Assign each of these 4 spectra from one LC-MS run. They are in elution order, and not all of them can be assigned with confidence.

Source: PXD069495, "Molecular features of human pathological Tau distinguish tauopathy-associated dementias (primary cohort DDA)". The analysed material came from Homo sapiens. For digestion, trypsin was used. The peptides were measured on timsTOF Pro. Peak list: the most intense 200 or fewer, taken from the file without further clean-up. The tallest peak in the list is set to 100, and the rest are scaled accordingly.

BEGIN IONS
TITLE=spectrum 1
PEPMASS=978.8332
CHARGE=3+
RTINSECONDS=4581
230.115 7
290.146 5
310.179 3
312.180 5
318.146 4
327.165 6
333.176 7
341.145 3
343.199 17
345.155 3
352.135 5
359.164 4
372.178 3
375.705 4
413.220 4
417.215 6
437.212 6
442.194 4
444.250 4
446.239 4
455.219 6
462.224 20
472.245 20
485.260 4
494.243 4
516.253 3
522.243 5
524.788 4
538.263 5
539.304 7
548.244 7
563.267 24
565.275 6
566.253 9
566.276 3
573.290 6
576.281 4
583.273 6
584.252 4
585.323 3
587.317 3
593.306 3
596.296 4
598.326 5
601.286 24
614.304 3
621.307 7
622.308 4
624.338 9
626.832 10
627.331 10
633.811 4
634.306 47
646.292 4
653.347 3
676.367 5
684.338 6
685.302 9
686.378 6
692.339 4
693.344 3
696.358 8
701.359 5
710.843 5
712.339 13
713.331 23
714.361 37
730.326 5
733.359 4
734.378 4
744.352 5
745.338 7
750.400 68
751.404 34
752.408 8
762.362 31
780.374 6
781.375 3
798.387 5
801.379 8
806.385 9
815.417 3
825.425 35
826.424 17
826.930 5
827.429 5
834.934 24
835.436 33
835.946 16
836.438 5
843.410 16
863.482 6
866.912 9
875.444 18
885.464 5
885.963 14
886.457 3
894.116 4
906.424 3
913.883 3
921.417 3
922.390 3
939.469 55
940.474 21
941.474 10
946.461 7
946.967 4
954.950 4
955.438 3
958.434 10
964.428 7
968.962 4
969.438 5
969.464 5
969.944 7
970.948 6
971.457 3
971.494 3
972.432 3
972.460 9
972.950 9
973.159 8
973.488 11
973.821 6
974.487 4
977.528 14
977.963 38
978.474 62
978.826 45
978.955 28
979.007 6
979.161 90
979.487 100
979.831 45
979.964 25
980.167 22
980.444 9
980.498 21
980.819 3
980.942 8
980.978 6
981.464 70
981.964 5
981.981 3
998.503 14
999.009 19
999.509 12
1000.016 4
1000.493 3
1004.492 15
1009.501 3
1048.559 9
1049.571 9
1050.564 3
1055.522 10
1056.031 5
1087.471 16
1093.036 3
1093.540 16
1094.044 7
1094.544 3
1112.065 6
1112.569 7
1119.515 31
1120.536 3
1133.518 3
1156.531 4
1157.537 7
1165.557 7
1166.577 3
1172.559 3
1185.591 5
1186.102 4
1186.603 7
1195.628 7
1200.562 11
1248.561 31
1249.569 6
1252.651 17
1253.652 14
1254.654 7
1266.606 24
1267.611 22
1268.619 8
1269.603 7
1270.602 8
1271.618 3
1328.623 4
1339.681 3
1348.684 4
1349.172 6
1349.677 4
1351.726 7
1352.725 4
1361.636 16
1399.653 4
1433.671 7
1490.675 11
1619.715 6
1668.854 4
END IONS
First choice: QQPT[Dehydrated]QFINPETPGYVGFANLPNQVHR
Confidence: 70%
Not ruled out: anything else (30%)
Fragment annotation: y2 (312.180) | int. PGY (318.146) | int. NPE (341.145) | y6++ (375.705) | int. PGYV (417.215) | b4 (437.212) | int. NPET (442.194) | int. FANL (446.239) | y9++ (524.788) | y4 (539.304) | b5-NH3 (548.244) | b5 (565.275) | b5 iso1 (566.276) | y10++ (598.326) | y11++ (626.832) | y11++ iso1 (627.331) | y5 (653.347) | y12++ (676.367) | b6 (712.339) | y6-NH3 (733.359) | y6 (750.400) | y6 iso1 (751.404) | y6 iso2 (752.408) | b7 (825.425) | b7 iso1 (826.424) | b7 iso2 (827.429) | y15++ (834.934) | y15++ iso1 (835.436) | y7 (863.482) | y16++ (885.464) | b8 (939.469) | b8 iso1 (940.474) | b8 iso2 (941.474) | precursor-NH3+++ (973.159) | precursor-NH3+++ iso1 (973.488) | precursor-NH3+++ iso2 (973.821) | precursor+++ (978.826) | precursor+++ iso1 (979.161) | precursor+++ iso2 (979.487) | y18++ (998.503) | y18++ iso1 (999.009) | y18++ iso2 (999.509) | y18++ iso3 (1000.016) | y9 (1048.559) | y9 iso1 (1049.571) | y19++ (1055.522) | y19++ iso1 (1056.031) | y20++ (1112.065) | y20++ iso1 (1112.569) | b10 (1165.557) | y21++ (1185.591) | y21++ iso1 (1186.102) | y21++ iso2 (1186.603) | y10 (1195.628) | y11 (1252.651) | y11 iso1 (1253.652) | y11 iso2 (1254.654) | b11 (1266.606) | b11 iso1 (1267.611) | b11 iso2 (1268.619) | y24++ (1339.681) | y12 (1351.726) | y12 iso1 (1352.725) | y15 (1668.854)

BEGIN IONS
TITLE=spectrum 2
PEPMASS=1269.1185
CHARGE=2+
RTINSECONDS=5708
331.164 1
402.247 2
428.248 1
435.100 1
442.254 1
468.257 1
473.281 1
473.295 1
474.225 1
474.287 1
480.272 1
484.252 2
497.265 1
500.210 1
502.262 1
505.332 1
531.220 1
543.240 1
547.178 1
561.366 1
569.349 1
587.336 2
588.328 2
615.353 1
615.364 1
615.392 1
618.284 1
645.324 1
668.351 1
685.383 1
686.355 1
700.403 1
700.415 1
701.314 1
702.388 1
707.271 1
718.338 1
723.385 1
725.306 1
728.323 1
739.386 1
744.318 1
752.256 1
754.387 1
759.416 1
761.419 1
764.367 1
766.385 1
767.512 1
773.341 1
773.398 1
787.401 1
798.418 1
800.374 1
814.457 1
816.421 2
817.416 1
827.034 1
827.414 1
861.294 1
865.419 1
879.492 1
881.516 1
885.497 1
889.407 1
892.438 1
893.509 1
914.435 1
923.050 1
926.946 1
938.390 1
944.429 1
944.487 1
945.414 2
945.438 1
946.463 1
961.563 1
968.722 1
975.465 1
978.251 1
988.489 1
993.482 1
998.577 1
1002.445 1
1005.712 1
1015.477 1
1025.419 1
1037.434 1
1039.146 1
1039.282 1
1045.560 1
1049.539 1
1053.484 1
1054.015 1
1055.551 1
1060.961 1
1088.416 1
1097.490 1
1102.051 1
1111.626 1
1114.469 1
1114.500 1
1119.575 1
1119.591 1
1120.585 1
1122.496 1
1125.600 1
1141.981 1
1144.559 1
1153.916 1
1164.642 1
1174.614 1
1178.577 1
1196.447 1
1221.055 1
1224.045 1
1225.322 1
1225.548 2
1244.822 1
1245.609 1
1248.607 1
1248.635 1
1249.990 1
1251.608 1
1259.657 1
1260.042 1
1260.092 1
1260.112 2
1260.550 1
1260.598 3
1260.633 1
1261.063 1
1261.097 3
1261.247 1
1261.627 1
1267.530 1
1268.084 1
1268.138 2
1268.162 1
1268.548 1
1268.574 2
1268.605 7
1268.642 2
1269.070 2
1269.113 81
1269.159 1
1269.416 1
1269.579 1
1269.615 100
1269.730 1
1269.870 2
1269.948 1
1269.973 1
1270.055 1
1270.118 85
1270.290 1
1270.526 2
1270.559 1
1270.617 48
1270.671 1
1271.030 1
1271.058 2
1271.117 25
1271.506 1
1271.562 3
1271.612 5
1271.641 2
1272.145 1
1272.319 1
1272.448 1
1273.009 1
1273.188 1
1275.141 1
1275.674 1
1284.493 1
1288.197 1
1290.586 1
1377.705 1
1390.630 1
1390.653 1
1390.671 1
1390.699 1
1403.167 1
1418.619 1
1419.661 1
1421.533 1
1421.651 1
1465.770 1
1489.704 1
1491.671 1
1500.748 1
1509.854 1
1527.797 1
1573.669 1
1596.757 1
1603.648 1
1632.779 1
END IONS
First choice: PGVTFLSGGQSEEEASFNLNAINR
Confidence: 90%
Not ruled out: none
PTMs: none
Formula: C109H169N31O39
Protein's organism: Homo sapiens
Order not fixed by the main ion series: P1-F5, S11-E12, S16-F17, I22-R24
Fragment annotation: y3 (402.247) | y4 (473.281) | b5-H2O (484.252) | b5 (502.262) | y5 (587.336) | b6 (615.353) | y6 (700.403) | b7 (702.388) | b8 (759.416) | b9-H2O (798.418) | y7 (814.457) | b9 (816.421) | b10 (944.487) | y10 (1119.575) | y10 iso1 (1120.585) | y11 (1248.635) | precursor-H2O++ (1260.112) | precursor-NH3++ (1260.598) | precursor-NH3++ iso1 (1261.097) | precursor++ (1269.113) | y12 (1377.705) | a14 (1390.653) | b14 (1418.619) | b15 (1489.704)

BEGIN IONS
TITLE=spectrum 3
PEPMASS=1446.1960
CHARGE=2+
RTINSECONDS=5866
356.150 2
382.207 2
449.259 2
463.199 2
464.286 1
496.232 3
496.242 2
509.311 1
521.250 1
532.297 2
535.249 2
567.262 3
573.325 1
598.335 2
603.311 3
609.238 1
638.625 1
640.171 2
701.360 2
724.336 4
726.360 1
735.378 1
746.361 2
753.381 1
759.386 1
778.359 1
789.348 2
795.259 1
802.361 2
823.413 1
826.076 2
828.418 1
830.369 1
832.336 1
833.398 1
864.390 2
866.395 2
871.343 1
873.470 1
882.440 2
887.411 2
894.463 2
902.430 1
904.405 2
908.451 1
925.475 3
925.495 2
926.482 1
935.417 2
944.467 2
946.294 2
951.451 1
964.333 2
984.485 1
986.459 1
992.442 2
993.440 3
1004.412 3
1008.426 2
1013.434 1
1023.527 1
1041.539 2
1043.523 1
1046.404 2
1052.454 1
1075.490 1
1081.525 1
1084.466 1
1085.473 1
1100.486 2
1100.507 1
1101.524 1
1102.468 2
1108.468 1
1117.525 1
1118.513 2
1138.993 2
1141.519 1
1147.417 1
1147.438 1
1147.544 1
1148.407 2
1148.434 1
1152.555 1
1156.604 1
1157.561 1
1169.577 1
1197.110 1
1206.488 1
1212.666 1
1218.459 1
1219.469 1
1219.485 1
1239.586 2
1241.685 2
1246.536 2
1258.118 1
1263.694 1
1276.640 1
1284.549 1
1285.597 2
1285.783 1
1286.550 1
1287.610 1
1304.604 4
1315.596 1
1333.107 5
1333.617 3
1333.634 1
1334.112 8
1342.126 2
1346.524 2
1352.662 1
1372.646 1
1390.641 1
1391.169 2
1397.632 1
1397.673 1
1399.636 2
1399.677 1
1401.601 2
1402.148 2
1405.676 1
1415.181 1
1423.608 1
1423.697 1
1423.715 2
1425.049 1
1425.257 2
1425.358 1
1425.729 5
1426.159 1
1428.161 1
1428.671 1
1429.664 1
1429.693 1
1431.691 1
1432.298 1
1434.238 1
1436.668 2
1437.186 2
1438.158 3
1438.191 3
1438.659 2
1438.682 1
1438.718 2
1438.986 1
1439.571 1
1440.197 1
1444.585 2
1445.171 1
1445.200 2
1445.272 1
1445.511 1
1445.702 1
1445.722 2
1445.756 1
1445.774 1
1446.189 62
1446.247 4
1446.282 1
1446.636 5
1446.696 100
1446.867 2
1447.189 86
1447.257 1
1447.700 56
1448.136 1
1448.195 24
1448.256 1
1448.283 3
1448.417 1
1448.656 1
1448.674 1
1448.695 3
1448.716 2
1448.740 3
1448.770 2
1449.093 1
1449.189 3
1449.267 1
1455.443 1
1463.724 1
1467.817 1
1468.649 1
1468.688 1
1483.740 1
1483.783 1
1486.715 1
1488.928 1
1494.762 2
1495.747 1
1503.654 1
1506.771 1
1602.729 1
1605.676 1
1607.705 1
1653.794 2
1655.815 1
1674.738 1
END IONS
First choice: ILGPGAGEMVNEAALALEYGASC[Propionamide]EDIAR
Confidence: 65%
Not ruled out: anything else (35%)
Fragment annotation: b6 (509.311) | y5 (603.311) | y7 (864.390) | b10 (925.475) | b10 iso1 (926.482) | y8 (935.417) | y9 (992.442) | b13 (1239.586) | y11 (1284.549) | y25++ (1304.604) | y26++ (1333.107) | y26++ iso1 (1333.617) | y12 (1397.632) | b15 (1423.715) | precursor++ (1446.189) | y13 (1468.649) | b16 (1494.762)

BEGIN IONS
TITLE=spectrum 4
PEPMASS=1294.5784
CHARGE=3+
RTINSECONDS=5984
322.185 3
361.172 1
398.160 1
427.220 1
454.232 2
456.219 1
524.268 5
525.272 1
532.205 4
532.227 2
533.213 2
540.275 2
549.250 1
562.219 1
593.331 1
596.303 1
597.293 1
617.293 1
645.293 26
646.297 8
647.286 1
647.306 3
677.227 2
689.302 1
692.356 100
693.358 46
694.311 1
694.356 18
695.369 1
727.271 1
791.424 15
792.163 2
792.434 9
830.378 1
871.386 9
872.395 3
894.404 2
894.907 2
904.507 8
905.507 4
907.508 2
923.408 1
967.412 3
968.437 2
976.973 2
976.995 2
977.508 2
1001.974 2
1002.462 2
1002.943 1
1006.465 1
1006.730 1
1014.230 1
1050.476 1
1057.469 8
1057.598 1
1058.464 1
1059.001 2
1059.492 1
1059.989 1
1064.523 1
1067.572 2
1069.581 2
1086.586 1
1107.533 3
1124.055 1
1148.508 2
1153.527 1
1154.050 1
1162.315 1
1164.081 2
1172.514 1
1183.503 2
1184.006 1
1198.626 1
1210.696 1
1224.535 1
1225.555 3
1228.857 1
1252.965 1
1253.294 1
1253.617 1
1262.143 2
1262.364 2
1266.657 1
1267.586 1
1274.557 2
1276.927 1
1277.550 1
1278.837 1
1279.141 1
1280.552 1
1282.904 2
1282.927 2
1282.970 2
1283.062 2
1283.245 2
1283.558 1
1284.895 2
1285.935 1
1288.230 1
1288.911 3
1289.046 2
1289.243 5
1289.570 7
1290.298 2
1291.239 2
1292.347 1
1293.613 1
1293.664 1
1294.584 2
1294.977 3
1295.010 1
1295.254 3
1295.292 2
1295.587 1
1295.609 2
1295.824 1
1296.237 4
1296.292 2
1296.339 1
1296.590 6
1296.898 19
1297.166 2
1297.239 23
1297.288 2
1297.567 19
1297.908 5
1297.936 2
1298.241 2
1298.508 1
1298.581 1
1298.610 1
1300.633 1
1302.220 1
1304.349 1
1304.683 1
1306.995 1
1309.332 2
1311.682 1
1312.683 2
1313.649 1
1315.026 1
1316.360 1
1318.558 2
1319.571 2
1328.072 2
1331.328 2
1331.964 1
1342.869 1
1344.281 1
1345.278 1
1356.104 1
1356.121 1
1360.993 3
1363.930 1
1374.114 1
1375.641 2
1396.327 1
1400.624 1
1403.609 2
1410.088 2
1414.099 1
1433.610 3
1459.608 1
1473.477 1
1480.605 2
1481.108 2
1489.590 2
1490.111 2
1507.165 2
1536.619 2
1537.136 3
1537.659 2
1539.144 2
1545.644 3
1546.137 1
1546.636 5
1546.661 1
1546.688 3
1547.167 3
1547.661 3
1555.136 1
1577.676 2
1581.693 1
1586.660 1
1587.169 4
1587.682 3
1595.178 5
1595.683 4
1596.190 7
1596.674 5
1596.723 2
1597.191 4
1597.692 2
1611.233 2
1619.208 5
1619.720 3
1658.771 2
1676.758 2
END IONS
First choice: C[Propionamide]VEELPEWNFDGSSTLQ[Deamidated]SEGSNSDMYLVPAAMFR
Confidence: 35%
Not ruled out: C[Propionamide]VEELPEWNFDGSSTLQSEGSNSDMYLVPAAMFR via the M+1 peak (25%); C[Propionamide]VEELPEWN[Deamidated]FDGSSTLQSEGSNSDMYLVPAAMFR (25%); C[Propionamide]VEELPEWNFDGSSTLQSEGSN[Deamidated]SDMYLVPAAMFR (10%)
Protein's organism: Homo sapiens
Fragment annotation, assuming the first: y2 (322.185) | y4 (524.268) | y4 iso1 (525.272) | b4 (532.205) | b4 iso1 (533.213) | b5 (645.293) | b5 iso1 (646.297) | b5 iso2 (647.306) | y6 (692.356) | y6 iso1 (693.358) | y6 iso2 (694.356) | y7 (791.424) | y7 iso1 (792.434) | b7 (871.386) | b7 iso1 (872.395) | y16++ (894.404) | y16++ iso1 (894.907) | y8 (904.507) | y8 iso1 (905.507) | y18++ (1002.462) | y19-NH3++ (1050.476) | b8 (1057.469) | b8 iso1 (1058.464) | y19++ (1059.001) | y9 (1067.572) | y10 (1198.626) | precursor-NH3+++ (1288.911) | precursor-NH3+++ iso1 (1289.243) | precursor-NH3+++ iso2 (1289.570) | y11-NH3 (1296.590) | y11 (1313.649) | b10 (1318.558) | b10 iso1 (1319.571) | y25++ (1356.121) | b11 (1433.610) | b13 (1577.676) | y29++ (1619.208) | y29++ iso1 (1619.720) | y15 (1658.771)